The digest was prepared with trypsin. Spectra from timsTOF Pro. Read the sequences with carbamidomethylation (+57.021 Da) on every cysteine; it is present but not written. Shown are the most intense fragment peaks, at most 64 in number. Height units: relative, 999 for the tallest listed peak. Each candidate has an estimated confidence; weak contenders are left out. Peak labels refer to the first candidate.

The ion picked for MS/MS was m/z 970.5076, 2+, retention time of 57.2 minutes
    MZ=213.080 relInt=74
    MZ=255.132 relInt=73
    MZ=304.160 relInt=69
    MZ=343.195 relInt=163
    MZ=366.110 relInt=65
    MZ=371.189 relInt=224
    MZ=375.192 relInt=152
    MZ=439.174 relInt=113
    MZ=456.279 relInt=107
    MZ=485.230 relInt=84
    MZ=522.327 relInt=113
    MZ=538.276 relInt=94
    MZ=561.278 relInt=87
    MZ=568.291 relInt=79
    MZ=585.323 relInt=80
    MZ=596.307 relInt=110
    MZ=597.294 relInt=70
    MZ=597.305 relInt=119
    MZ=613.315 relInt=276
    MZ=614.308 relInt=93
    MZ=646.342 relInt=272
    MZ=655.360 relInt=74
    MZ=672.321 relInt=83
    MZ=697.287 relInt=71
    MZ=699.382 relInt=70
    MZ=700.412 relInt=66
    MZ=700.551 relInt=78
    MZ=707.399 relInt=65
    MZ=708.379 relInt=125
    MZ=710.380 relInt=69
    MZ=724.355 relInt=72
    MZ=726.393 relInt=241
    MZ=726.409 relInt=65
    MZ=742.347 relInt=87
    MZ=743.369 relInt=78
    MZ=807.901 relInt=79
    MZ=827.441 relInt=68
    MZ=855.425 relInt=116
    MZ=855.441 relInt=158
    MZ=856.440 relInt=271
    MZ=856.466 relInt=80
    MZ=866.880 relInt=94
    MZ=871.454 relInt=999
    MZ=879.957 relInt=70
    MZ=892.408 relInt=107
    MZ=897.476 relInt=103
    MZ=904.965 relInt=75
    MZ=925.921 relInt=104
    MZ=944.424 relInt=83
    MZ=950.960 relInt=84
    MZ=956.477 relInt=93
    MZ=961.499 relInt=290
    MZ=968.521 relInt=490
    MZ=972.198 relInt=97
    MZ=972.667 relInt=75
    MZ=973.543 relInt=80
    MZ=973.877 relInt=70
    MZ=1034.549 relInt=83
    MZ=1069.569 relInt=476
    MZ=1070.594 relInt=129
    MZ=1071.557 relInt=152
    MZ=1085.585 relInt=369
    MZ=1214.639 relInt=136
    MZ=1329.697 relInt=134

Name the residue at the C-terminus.
Residue: arginine (R).

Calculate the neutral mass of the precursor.
Taking the proton mass 1.00728 off the m/z and then multiplying by 2 gives 1939.001 Da.

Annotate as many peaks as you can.
y2 +ER = 304.160 | y3 +A = 375.192 | y6 +GTL = 646.342 | y8 +PQ = 871.454 | y10 +LT = 1085.585 | y11 +E = 1214.639 | b4 = 371.189 | b6 +LE = 613.315 | b7 +L = 726.393 | b8 +E = 855.441 | b9 +L = 968.521 | b10 +T = 1069.569 | y12-H2O^2 = 655.360 | y17-H2O^2 = 904.965 | b7-H2O = 708.379 | a4 = 343.195 | a6 = 585.323 | a8 = 827.441 | parent-H2O^2 = 961.499

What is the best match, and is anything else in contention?
LAGELELELTPQGTLAER
Confidence: 0.99

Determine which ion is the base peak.
What appears at m/z 871.454 is y8, namely the last 8 residues (PQGTLAER), charge 1+.

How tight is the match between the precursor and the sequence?
Expected m/z 970.5204; deviation -13.2 ppm.